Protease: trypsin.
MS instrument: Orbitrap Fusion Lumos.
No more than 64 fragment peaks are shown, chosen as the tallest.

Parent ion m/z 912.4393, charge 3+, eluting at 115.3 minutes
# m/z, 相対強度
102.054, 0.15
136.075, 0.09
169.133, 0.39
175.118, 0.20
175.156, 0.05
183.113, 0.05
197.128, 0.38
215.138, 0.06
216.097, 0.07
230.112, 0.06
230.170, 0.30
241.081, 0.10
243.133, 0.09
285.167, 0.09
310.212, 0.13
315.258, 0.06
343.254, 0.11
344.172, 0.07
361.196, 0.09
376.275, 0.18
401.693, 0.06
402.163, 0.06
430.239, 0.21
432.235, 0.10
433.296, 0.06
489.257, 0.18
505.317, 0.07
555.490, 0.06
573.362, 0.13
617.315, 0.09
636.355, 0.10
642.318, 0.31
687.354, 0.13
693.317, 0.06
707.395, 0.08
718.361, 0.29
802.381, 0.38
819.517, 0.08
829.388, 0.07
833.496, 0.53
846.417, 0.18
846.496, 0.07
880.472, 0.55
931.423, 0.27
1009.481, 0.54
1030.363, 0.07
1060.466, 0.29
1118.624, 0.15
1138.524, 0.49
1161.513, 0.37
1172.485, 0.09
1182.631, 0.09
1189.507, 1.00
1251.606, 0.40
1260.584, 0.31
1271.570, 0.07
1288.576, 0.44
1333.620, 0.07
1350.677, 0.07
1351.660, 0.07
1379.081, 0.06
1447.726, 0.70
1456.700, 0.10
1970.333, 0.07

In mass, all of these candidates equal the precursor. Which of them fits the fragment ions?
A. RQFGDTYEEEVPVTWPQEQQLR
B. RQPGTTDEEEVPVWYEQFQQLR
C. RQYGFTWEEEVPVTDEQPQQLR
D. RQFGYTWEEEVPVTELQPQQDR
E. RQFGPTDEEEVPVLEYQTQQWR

E fits best. Matching b and y ions: 4 for A, 2 for B, 2 for C, 4 for D and 21 for E.

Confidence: near certain
Ions assigned:
- b10, 1189.51
- y11, 1447.73
- y7, 1009.48
- y8, 1138.52
- b11, 1288.58
- y9, 1251.61
- int VP-CO, 169.13
- int VP, 197.13
- b7, 802.38
- a10, 1161.51
- a11, 1260.58
- y5, 718.36
- b9, 1060.47
- b8, 931.42
- y1, 175.12
- b4, 489.26
- y6, 846.42
- imm E, 102.05
- int PVL, 310.21
- b6, 687.35
- b3, 432.24
- imm Y, 136.08
- y2, 361.20
- y4, 617.32
- b2, 285.17
- int LE, 243.13
- b10-NH3, 1172.49
- y10, 1350.68
- y2-NH3, 344.17
- y6-NH3, 829.39
- int QT, 230.11
- b12++, 693.32
- int LE-CO, 215.14
- b7++, 401.69